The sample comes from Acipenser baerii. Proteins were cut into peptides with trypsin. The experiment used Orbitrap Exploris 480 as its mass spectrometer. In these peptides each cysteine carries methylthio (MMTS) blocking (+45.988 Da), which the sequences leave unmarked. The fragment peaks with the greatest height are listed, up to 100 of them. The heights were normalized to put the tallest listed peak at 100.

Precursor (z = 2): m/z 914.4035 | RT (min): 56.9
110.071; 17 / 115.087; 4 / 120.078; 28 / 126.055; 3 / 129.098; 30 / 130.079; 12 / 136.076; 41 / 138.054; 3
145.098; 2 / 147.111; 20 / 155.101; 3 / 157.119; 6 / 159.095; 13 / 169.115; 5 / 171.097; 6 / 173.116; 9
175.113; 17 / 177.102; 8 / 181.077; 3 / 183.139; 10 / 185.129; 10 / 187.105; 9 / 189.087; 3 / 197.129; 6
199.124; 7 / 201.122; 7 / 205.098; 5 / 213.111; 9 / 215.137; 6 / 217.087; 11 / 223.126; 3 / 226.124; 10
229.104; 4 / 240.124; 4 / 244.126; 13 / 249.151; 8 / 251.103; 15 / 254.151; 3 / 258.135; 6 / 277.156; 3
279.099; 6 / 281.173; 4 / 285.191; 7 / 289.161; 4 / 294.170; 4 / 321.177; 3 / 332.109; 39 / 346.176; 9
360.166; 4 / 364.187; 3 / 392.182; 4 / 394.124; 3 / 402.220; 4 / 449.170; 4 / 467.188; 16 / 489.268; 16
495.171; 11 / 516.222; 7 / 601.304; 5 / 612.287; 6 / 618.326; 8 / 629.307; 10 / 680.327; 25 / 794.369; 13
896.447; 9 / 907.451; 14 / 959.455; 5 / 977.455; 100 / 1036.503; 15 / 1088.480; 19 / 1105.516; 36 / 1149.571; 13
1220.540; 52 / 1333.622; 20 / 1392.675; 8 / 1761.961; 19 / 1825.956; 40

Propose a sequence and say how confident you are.
TDDYLDQPCLESINR
Est. probability: 99%

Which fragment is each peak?
289.161 (y2), 618.326 (y5), 977.455 (y8), 1105.516 (y9), 1220.540 (y10), 1333.622 (y11), 332.109 (b3), 495.171 (b4), 1088.480 (y9-NH3), 189.087 (a2), 392.182 (int DYL), 394.124 (int DDY), 136.076 (imm(Y))